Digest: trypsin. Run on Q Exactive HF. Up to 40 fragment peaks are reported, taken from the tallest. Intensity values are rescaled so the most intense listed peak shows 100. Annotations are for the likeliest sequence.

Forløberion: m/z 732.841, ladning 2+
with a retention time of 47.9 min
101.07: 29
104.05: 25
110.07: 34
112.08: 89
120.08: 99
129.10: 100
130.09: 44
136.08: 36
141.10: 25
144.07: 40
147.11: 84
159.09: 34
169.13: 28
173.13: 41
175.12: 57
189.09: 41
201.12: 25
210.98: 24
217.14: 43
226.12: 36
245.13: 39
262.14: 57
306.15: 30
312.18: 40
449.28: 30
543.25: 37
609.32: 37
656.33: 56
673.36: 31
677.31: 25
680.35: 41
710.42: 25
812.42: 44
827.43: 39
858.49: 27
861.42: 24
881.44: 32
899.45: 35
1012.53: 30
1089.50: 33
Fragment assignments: 175.12: y1 | 312.18: y2 | 861.42: y7 | 1089.50: y9 | 245.13: b2 | 217.14: a2 | 104.05: immonium M | 110.07: immonium H | 120.08: immonium F
Call: LMMPMSLSFDHR (very likely)
Calculated mass: 1463.6723 Da
Backbone bonds with an ion: 5 of 11
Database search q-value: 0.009
Residues the ladder does not order: L1-M2, P4-M5, S6-D10